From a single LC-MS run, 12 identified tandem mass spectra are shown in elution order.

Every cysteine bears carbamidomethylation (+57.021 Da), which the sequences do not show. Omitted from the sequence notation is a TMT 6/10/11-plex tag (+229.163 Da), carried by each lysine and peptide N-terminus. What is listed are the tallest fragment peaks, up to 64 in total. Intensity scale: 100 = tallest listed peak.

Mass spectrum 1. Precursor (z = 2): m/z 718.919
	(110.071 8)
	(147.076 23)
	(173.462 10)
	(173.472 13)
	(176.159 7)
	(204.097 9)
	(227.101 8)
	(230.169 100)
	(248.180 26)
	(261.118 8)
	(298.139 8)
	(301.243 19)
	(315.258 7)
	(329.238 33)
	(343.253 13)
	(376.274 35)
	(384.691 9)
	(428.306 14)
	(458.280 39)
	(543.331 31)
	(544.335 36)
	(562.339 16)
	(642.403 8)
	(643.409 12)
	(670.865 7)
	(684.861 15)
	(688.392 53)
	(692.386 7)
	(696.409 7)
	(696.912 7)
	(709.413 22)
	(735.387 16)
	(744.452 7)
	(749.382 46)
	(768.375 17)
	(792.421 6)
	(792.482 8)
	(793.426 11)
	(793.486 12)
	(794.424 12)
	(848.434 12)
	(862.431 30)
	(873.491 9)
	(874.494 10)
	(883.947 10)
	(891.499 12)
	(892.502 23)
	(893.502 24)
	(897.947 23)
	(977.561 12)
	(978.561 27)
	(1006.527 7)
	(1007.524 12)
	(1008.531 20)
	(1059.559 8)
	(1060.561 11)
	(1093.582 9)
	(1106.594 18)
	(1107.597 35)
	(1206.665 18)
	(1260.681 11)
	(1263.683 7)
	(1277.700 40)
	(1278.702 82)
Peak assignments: y1 376.274 | y3 562.339 | y5 792.421 | y6 891.499 | y7 1006.527 | b1 329.238 | b2 428.306 | b3 543.331 | b4 642.403 | y3-H2O 544.335 | y6-H2O 873.491 | a1 301.243 | cleaved tag 230.169 | b4 13C 643.409 | y5 13C 793.426 | y5 13C2 794.424 | y6-H2O 13C 874.494 | y6 13C 892.502 | y6 13C2 893.502 | y7 13C 1007.524 | y7 13C2 1008.531
Proposed peptide: VVDVTEGEK via the M+3 peak
Reliability: 99%
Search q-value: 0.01; Protein's organism: Chaetomium thermophilum; Observed mass: 1435.823 Da (M+3 peak); Residues whose order the peaks leave open: T5-E6, G7-E8

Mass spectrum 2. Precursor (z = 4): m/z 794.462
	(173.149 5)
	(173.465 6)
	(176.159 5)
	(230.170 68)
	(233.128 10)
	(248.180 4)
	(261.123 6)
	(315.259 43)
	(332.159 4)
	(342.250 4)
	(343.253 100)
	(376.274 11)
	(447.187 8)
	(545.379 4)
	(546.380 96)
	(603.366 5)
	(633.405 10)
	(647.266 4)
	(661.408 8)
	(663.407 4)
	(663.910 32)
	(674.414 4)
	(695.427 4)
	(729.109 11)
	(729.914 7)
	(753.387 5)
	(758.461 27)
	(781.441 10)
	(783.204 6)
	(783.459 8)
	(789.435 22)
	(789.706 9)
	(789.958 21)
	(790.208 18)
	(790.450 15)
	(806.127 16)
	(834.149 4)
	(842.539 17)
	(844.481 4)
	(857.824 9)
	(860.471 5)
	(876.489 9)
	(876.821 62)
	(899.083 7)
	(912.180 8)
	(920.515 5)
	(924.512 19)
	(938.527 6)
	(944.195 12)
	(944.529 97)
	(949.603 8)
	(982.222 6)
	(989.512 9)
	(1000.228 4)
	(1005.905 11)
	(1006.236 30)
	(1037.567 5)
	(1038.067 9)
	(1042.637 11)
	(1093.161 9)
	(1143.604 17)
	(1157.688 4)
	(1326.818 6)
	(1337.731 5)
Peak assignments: y1 376.274 | y3 546.380 | y4 661.408 | y5 758.461 | y8 1326.818 | y8++ 663.910 | y9++ 842.539 | y10++ 899.083 | y11++ 949.603 | y11+++ 633.405 | y13++ 1042.637 | y13+++ 695.427 | y14++ 1093.161 | y14+++ 729.109 | y15++ 1157.688 | y17+++ 834.149 | y18+++ 857.824 | y19+++ 912.180 | y20+++ 944.529 | b1 343.253 | b3 603.366 | b4 674.414 | b5 789.435 | b6 860.471 | b7 989.512 | b13++ 924.512 | b16+++ 806.127 | b18+++ 876.821 | a1 315.259 | p-H2O++++ 789.706 | p-NH3++++ 789.958 | internal-PY-CO 233.128 | internal-PY 261.123 | internal-PYA 332.159 | internal-PYAD 447.187 | internal-PYADAE 647.266 | internal-PNKPN[+0.9840] 781.441 | cleaved tag 230.170 | p-NH3++++ 13C 790.208
Proposed peptide: IPYADAETGETIKPNKPN[+0.9840]GIK via the M+1 peak
Reliability: 90%
Protein's organism: Chaetomium thermophilum; Observed mass: 3173.819 Da (M+1 peak); Residues whose order the peaks leave open: G9-E10, P14-K16, G19-I20

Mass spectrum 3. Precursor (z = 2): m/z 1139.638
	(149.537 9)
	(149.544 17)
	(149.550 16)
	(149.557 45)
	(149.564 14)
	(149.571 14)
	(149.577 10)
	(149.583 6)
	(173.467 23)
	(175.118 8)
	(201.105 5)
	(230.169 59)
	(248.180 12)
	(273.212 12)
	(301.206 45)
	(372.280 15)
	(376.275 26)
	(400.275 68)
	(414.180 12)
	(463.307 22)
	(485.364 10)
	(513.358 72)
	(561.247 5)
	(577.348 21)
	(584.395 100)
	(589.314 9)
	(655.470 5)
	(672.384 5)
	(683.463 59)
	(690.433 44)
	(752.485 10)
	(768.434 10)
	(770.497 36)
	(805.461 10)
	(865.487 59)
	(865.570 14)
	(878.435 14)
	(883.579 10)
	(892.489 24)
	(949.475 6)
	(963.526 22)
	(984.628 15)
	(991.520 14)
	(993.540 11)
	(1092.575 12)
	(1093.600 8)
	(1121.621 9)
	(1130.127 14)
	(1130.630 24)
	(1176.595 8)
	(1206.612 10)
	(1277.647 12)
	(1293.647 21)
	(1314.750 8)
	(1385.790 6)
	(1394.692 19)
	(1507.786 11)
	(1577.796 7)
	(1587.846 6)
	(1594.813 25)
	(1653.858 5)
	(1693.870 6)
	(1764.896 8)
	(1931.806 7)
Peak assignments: y1 376.275 | y2 463.307 | y3 577.348 | y4 690.433 | y5 805.461 | y6 892.489 | y7 963.526 | y8 1092.575 | y9 1206.612 | y10 1293.647 | y11 1394.692 | y12 1507.786 | y13 1594.813 | y14 1693.870 | y15 1764.896 | b1 301.206 | b2 400.275 | b3 513.358 | b4 584.395 | b5 683.463 | b6 770.497 | b7 883.579 | b8 984.628 | b11 1314.750 | b12 1385.790 | b14 1587.846 | y13-NH3 1577.796 | b6-H2O 752.485 | b7-H2O 865.570 | a1 273.212 | a2 372.280 | a3 485.364 | a5 655.470 | p-H2O++ 1130.127 | p-NH3++ 1130.630 | cleaved tag 230.169
Proposed peptide: AVIAVSLTSNEASDLNSK via the M+1 peak
Reliability: 99%
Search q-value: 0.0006; Protein's organism: Chaetomium thermophilum; Observed mass: 2277.261 Da (M+1 peak); Residues whose order the peaks leave open: none

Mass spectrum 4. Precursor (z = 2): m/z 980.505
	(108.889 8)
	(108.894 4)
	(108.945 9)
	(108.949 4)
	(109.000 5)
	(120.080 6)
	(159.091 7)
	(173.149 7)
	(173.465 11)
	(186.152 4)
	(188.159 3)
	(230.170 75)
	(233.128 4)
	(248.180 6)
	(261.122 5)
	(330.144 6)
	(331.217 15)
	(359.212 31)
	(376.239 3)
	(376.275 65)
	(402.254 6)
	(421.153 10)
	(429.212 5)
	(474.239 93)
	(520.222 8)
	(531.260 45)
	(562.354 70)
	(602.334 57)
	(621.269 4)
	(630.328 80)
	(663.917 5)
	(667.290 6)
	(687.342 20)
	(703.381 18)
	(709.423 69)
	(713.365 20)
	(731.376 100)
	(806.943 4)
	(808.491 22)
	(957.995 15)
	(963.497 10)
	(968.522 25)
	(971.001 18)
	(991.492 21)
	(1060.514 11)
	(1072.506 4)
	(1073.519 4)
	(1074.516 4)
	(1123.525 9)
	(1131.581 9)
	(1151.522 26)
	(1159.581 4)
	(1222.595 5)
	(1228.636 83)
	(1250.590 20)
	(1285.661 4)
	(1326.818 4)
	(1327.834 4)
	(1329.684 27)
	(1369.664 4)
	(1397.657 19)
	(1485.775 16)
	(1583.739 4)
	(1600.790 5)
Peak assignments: y1 376.275 | y2 562.354 | y3 709.423 | y4 808.491 | y5 968.522 | y6 1131.581 | y7 1228.636 | y8 1329.684 | y10 1485.775 | y11 1600.790 | b1 359.212 | b2 474.239 | b3 531.260 | b4 630.328 | b5 731.376 | b7 991.492 | b8 1151.522 | b9 1250.590 | b10 1397.657 | b11 1583.739 | b5-H2O 713.365 | a1 331.217 | a4 602.334 | a5 703.381 | a7 963.497 | a8 1123.525 | a9 1222.595 | a10 1369.664 | p-H2O++ 971.001 | internal-PY-CO 233.128 | internal-PY 261.122 | internal-PYC 421.153 | internal-PYCV 520.222 | internal-PYCVF 667.290 | immonium F 120.080 | immonium W 159.091 | cleaved tag 230.170
Proposed peptide: EDGVTPYCVFWK via the M+1 peak
Reliability: 99%
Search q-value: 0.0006; Protein's organism: Chaetomium thermophilum; Observed mass: 1958.995 Da (M+1 peak); Residues whose order the peaks leave open: none

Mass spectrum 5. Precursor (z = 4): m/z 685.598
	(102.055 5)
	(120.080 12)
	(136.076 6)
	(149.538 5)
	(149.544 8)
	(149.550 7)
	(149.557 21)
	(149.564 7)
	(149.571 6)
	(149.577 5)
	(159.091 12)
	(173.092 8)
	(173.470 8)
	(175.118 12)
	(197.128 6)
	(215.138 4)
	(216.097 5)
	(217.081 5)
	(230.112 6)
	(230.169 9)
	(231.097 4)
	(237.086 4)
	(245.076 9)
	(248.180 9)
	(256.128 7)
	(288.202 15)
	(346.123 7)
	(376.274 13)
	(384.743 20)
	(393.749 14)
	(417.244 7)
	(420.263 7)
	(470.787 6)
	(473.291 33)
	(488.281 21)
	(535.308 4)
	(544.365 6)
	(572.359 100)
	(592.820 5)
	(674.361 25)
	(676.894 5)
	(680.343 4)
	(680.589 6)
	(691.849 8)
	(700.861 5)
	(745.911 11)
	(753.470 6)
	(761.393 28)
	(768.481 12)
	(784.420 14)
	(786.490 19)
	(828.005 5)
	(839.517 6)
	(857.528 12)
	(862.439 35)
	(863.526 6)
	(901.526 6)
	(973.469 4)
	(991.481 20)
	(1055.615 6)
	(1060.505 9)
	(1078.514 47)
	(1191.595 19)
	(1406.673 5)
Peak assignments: y1 175.118 | y2 288.202 | y3 417.244 | y4 488.281 | y5 674.361 | y6 761.393 | y7 862.439 | y8 991.481 | y9 1078.514 | y10 1191.595 | b3 473.291 | b4 572.359 | b6 786.490 | b7 857.528 | y8-H2O 973.469 | y9-H2O 1060.505 | b6-H2O 768.481 | b7-H2O 839.517 | a4 544.365 | p-H2O++++ 680.589 | internal-TA 173.092 | internal-IT-H2O 197.128 | internal-IT 215.138 | internal-SQ 216.097 | internal-ES 217.081 | internal-TE 231.097 | internal-ED 245.076 | internal-TED 346.123 | immonium E 102.055 | immonium W 159.091 | cleaved tag 230.169
Proposed peptide: ATAVITATEDESQLSETSWAELR via the M+2 peak
Reliability: 98%
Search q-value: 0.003; Protein's organism: Chaetomium thermophilum; Observed mass: 2738.363 Da (M+2 peak); Residues whose order the peaks leave open: A1-A3, I5-T6, T8-Q13

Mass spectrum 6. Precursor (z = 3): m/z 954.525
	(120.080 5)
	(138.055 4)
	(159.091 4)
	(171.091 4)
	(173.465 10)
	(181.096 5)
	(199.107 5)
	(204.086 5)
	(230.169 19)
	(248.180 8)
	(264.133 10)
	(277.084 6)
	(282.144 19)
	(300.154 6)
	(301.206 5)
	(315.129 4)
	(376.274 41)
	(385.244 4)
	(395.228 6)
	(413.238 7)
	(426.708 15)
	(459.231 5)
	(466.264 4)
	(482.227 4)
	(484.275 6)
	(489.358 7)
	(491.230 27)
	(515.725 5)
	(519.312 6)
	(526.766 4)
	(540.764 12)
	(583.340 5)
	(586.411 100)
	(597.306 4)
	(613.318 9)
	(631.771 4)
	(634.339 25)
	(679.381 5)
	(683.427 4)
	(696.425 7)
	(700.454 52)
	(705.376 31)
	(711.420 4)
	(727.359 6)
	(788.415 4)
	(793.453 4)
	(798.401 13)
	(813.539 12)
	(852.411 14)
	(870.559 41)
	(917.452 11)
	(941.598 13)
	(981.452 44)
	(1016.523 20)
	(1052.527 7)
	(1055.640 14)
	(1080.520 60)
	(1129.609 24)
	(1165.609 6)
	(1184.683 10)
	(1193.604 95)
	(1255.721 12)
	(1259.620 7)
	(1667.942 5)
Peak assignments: y1 376.274 | y2 489.358 | y3 586.411 | y4 700.454 | y5 813.539 | y6 870.559 | y7 941.598 | y8 1055.640 | y9 1184.683 | y10 1255.721 | y14 1667.942 | b1 301.206 | b3 519.312 | b4 634.339 | b5 705.376 | b6 852.411 | b7 981.452 | b8 1080.520 | b9 1193.604 | y4-NH3 683.427 | b6-CH4SO 788.415 | b7-CH4SO 917.452 | b8-CH4SO 1016.523 | b9-CH4SO 1129.609 | a8 1052.527 | a9 1165.609 | internal-PT-H2O 181.096 | internal-PT 199.107 | internal-M[+15.9949]E 277.084 | internal-PTT-H2O 282.144 | internal-PTT 300.154 | internal-AEN 315.129 | internal-IPTT 413.238 | internal-PTTLA 484.275 | internal-PTTLAE 613.318 | immonium F 120.080 | cleaved tag 230.169
Proposed peptide: AFADAM[+15.9949]EVIPTTLAENAGLNPIK via the M+1 peak
Reliability: 99%
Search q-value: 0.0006; Protein's organism: Chaetomium thermophilum; Observed mass: 2860.553 Da (M+1 peak); Residues whose order the peaks leave open: F2-A3, P10-L13

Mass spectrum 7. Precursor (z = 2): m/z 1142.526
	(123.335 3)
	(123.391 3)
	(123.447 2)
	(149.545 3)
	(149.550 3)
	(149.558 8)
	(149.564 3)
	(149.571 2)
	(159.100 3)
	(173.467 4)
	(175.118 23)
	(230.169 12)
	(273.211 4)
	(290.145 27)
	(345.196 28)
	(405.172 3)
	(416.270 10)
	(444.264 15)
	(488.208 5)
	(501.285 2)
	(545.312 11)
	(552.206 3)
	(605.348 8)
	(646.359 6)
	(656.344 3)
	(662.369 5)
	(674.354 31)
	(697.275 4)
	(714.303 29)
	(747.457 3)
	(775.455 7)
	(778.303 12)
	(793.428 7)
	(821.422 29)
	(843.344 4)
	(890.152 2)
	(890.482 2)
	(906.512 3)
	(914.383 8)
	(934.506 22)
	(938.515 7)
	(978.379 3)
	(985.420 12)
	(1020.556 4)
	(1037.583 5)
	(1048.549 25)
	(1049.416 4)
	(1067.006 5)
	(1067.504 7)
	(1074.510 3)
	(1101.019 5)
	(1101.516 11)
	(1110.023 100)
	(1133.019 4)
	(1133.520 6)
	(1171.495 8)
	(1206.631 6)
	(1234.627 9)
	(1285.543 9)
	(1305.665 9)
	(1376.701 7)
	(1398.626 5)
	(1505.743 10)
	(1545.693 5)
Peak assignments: y1 175.118 | y2 290.145 | y3 405.172 | y4 552.206 | y6 778.303 | y8 978.379 | y9 1049.416 | b1 345.196 | b2 444.264 | b3 545.312 | b4 674.354 | b5 821.422 | b6 934.506 | b7 1048.549 | b8 1234.627 | b9 1305.665 | b10 1376.701 | b11 1505.743 | y4-CH4SO 488.208 | y6-CH4SO 714.303 | y7-CH4SO 843.344 | y8-CH4SO 914.383 | y9-CH4SO 985.420 | y10-CH4SO 1171.495 | y11-CH4SO 1285.543 | y12-CH4SO 1398.626 | y13-CH4SO 1545.693 | b4-H2O 656.344 | a2 416.270 | a4 646.359 | a5 793.428 | a6 906.512 | a7 1020.556 | a8 1206.631 | p-CH4SO++ 1110.023 | p-H2O++ 1133.019 | cleaved tag 230.169 | p-H2O++ 13C 1133.520
Proposed peptide: DVTEFLNWAAEPEM[+15.9949]DDR via the M+1 peak
Reliability: 99%
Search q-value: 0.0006; Protein's organism: Chaetomium thermophilum; Observed mass: 2283.037 Da (M+1 peak); Residues whose order the peaks leave open: P12-E13

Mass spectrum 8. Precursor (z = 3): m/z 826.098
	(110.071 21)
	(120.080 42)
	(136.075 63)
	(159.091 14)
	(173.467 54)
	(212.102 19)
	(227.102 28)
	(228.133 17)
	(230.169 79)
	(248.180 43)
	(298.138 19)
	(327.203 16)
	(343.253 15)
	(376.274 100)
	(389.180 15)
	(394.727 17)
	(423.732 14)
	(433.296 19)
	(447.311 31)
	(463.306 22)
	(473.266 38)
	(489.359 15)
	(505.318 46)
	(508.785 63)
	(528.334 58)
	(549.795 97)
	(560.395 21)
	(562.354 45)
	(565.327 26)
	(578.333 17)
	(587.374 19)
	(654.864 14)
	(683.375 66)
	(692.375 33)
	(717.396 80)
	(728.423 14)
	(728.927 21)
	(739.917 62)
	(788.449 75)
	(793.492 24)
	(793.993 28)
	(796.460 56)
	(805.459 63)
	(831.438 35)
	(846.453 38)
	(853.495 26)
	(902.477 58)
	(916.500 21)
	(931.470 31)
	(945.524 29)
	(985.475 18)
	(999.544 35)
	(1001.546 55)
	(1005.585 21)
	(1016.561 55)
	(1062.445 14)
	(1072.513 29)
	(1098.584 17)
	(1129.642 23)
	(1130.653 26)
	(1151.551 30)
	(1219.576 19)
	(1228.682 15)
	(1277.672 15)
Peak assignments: y1 376.274 | y2 463.306 | y3 578.333 | y4 692.375 | y5 805.459 | b6 931.470 | b8 1151.551 | immonium Y 136.075 | immonium W 159.091 | cleaved tag 230.169
Proposed peptide: WADLSEYGYGVSILNDSK via the M+1 peak
Reliability: 90%
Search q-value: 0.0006; Protein's organism: Chaetomium thermophilum; Observed mass: 2475.272 Da (M+1 peak); Residues whose order the peaks leave open: W1-E6, Y7-G8, Y9-I13

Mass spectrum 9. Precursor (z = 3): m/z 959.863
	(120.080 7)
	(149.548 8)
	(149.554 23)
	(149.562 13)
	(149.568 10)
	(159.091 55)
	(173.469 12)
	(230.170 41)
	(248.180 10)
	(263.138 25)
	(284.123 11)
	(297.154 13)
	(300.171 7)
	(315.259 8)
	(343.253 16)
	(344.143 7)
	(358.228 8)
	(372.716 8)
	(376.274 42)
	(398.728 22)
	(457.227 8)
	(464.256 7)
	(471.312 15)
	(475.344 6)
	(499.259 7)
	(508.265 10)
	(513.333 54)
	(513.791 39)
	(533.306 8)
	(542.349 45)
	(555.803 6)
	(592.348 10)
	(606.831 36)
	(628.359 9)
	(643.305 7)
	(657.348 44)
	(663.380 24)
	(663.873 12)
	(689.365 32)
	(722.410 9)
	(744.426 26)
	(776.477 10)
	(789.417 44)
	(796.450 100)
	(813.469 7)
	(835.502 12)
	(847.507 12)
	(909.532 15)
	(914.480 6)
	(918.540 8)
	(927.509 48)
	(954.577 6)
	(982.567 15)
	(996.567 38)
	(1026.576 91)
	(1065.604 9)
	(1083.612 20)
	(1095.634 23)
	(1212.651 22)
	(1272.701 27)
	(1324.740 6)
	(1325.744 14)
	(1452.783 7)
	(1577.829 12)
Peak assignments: y1 376.274 | y2 513.333 | y3 628.359 | y5 796.450 | y5++ 398.728 | y6 909.532 | y7 996.567 | y8 1095.634 | y11 1452.783 | b1 358.228 | b2 471.312 | b3 542.349 | b6 813.469 | b7 927.509 | b8 1026.576 | b9 1212.651 | b10 1325.744 | internal-PAD 284.123 | internal-WL 300.171 | internal-VED 344.143 | internal-LVED 457.227 | immonium W 159.091 | cleaved tag 230.170
Proposed peptide: QIAPSSNVWLVEDIVSLPADHK via the M+1 peak
Reliability: 99%
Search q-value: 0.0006; Protein's organism: Chaetomium thermophilum; Observed mass: 2876.567 Da (M+1 peak); Residues whose order the peaks leave open: P4-S6, E12-I14, P18-A19

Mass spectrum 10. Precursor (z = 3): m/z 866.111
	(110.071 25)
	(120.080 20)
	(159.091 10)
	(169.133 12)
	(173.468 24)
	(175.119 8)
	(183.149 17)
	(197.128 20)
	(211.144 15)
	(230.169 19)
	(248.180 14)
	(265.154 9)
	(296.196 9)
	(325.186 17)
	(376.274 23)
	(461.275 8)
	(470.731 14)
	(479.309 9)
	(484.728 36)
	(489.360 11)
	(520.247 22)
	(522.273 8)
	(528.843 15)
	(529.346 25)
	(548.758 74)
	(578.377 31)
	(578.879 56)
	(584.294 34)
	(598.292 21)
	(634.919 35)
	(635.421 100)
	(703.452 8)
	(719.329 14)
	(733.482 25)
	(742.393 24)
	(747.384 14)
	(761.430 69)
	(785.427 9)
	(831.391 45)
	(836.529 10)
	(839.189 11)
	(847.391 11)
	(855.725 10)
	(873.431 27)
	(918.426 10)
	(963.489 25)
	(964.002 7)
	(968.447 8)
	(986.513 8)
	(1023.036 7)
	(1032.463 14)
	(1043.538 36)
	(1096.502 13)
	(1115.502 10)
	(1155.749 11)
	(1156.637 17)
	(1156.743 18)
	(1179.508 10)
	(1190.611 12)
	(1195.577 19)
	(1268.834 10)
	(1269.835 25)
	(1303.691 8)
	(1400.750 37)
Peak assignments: y1 175.119 | y6 761.430 | y8 963.489 | y10 1190.611 | y11 1303.691 | y12 1400.750 | b5 831.391 | b6 968.447 | b6++ 484.728 | b7++ 520.247 | b8 1096.502 | b8++ 548.758 | b9 1195.577 | b9++ 598.292 | internal-PVV 296.196 | internal-PLN 325.186 | immonium H 110.071 | cleaved tag 230.169
Proposed peptide: DLEEDHAGVPLNISDPVVQYR via the M+1 peak
Reliability: 99%
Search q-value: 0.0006; Protein's organism: Chaetomium thermophilum; Observed mass: 2595.311 Da (M+1 peak); Residues whose order the peaks leave open: D1-D5, N12-I13, S14-D15, P16-Y20

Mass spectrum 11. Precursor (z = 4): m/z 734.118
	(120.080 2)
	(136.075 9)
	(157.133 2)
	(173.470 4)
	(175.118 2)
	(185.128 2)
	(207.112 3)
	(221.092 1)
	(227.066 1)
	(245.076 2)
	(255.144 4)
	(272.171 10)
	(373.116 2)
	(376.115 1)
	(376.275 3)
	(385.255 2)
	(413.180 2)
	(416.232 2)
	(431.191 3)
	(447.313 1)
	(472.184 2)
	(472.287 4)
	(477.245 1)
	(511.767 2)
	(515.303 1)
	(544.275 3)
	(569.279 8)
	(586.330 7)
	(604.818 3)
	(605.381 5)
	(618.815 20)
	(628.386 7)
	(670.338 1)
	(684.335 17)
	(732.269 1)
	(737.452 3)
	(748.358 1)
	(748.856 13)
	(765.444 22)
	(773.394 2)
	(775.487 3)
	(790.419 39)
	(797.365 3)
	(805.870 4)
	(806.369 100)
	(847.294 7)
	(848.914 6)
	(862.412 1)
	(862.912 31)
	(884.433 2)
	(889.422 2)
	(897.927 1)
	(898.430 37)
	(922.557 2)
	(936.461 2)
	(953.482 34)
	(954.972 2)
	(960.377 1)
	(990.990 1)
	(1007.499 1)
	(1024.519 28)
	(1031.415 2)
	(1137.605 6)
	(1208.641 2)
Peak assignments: y1 175.118 | y2 272.171 | y3 385.255 | y4 472.287 | y5 586.330 | y7 790.419 | y8 953.482 | y8++ 477.245 | y9 1024.519 | y10 1137.605 | y11 1208.641 | y11++ 604.818 | y15++ 848.914 | b2 416.232 | b3 515.303 | b4 628.386 | b5 765.444 | b7++ 511.767 | b8++ 569.279 | b9++ 618.815 | b10++ 684.335 | b11++ 748.856 | b12++ 806.369 | b13++ 862.912 | b14++ 898.430 | b15++ 954.972 | y2-NH3 255.144 | y7-NH3 773.394 | y8-NH3 936.461 | y9-NH3 1007.499 | b12-H2O++ 797.365 | b14-H2O++ 889.422 | a5 737.452 | internal-LA-CO 157.133 | internal-LA 185.128 | internal-YG 221.092 | internal-ED-H2O 227.066 | internal-ED 245.076 | internal-PCD 373.116 | internal-MED 376.115 | internal-PCDV 472.184 | internal-PCDVME 732.269 | immonium F 120.080 | immonium Y 136.075
Proposed peptide: ADVLHPCDVMEDLAIAYGFNSLPR via the M+1 peak
Reliability: 99%
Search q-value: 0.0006; Protein's organism: Chaetomium thermophilum; Observed mass: 2932.443 Da (M+1 peak); Residues whose order the peaks leave open: A1-D2, P6-C7, G18-F19

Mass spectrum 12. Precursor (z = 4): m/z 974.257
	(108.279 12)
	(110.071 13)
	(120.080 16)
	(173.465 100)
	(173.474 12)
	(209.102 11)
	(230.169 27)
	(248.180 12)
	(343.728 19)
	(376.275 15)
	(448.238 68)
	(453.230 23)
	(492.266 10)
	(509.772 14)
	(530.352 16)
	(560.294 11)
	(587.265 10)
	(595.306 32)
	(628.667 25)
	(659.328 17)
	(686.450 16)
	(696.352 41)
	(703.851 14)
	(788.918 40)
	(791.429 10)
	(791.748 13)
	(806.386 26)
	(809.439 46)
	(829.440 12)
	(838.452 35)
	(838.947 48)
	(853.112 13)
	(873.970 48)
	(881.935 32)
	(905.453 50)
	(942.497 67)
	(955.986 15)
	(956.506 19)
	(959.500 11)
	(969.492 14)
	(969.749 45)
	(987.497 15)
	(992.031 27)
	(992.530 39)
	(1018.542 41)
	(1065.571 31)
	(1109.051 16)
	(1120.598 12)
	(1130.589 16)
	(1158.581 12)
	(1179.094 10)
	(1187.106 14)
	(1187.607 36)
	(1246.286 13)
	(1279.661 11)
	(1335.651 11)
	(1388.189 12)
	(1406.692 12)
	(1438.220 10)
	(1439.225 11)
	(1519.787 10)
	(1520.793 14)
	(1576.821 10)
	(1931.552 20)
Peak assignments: y1 376.275 | y3 530.352 | y4 686.450 | y4++ 343.728 | y13 1576.821 | y13++ 788.918 | y14++ 838.452 | y15++ 873.970 | y16++ 942.497 | y16+++ 628.667 | y17++ 992.031 | y18++ 1065.571 | y20+++ 791.748 | y21+++ 829.440 | y22+++ 853.112 | b2 492.266 | b6 806.386 | b7 905.453 | b8 1018.542 | b11 1335.651 | b12 1406.692 | b13 1519.787 | b19++ 1109.051 | b20++ 1158.581 | b21++ 1187.106 | p-NH3++++ 969.492 | internal-HA 209.102 | immonium H 110.071 | immonium F 120.080 | cleaved tag 230.169 | y14++ 13C 838.947 | p-NH3++++ 13C 969.749 | y17++ 13C 992.530 | b21++ 13C 1187.607 | b13 13C 1520.793
Proposed peptide: FDGGEAVITSEAINEFVHAVGNTGEAFVDRPGK via the M+2 peak
Reliability: 99%
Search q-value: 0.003; Protein's organism: Chaetomium thermophilum; Observed mass: 3892.999 Da (M+2 peak); Residues whose order the peaks leave open: F1-D2, G3-A6, T9-E11, N14-E15, N22-D29, P31-G32

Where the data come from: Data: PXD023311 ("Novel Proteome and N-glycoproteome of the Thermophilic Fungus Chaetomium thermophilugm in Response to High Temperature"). organism=Thermochaetoides thermophila. The enzyme used for digestion was trypsin. Instrument and fragmentation method: Q Exactive Plus, HCD.